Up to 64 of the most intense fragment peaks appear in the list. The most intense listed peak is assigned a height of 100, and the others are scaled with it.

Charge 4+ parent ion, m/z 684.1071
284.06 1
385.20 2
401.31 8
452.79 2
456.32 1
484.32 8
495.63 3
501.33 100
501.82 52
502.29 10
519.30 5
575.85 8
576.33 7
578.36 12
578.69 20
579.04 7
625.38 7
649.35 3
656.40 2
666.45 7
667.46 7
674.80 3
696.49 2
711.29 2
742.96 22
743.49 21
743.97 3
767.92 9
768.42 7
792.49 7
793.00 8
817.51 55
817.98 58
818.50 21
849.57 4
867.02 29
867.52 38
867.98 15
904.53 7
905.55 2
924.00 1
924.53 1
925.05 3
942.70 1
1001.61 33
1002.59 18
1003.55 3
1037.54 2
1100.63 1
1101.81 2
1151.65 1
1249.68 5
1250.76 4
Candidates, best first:
#1 ASAAHGGELGWIVPGMVVPPFAEAIEK [strong, 90%]
Modified residues: none
Chemical formula: C126H193N31O35S
Error: -0.1 ppm
Explained intensity: 48%
Cleavages seen: 7 of 26
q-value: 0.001
Measured neutral mass: 2732.399 Da
Peak identities: y8 = 904.53, y8++ = 452.79, y9 = 1001.61, y9++ = 501.33, y10 = 1100.63, y14++ = 742.96, y15++ = 792.49, b11++ = 519.30, b12++ = 575.85, b13 = 1249.68, b13++ = 625.38, b16++ = 767.92, b17++ = 817.51, b18++ = 867.02, y8 isotope = 905.55, y9 isotope = 1002.59, b13 isotope = 1250.76

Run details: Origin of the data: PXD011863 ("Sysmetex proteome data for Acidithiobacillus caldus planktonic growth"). Organism: Acidithiobacillus caldus. The sample: material: planktonic cells. Digestion protease: trypsin. Spectrometer: LTQ Orbitrap Elite. Fragment m/z values are accurate only to about 0.5.